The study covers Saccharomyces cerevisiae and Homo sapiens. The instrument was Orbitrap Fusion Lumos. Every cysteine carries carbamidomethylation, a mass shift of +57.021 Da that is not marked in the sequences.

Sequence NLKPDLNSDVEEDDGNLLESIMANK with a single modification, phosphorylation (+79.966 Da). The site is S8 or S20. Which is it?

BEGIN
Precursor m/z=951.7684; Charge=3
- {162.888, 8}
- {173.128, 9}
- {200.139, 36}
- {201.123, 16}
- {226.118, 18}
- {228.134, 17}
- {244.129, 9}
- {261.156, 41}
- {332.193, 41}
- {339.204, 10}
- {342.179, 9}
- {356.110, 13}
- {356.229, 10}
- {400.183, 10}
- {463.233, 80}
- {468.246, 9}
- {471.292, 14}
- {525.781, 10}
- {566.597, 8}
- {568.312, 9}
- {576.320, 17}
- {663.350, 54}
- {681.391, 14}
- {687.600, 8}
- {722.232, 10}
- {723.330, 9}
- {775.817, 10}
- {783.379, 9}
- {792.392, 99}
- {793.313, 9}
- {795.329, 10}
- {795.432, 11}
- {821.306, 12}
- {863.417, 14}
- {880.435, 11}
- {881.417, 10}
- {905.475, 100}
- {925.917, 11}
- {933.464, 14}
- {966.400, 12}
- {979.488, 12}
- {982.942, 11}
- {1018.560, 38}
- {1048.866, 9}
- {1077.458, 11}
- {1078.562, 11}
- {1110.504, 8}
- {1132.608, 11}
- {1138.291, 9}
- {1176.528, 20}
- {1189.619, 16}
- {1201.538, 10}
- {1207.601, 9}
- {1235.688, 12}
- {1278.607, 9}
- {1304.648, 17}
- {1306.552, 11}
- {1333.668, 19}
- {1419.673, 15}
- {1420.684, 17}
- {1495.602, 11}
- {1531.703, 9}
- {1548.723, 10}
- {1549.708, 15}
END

The modification is located at S8, i.e. NLKPDLNS(ph)DVEEDDGNLLESIMANK. Checked against y6 at 663.350, y7 at 792.392 and y8 at 905.475: S8 fits, no fit for S20.

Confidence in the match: secure
What each peak is:
y8: 905.48
y7: 792.39
y4: 463.23
y6: 663.35
y3: 332.19
y2: 261.16
y9: 1018.56
a2: 200.14
b10: 1176.53
b2: 228.13
y5: 576.32
y12: 1304.65
y13 isotope: 1420.68
SI internal: 201.12
y11: 1189.62
y14 isotope: 1549.71
y13: 1419.67
b6: 681.39
b17-NH3^2+: 966.40
b9-H3PO4: 979.49
b9: 1077.46
b10-H3PO4: 1078.56
b7: 795.43
y10: 1132.61
b17-H3PO4^2+: 925.92
b3-NH3: 339.20
b3: 356.23
PDLNS(ph)D internal: 722.23
y14: 1548.72
DGNL internal: 400.18
SI-CO internal: 173.13
b11-H3PO4: 1207.60
y2-NH3: 244.13
y14-NH3: 1531.70
b5: 568.31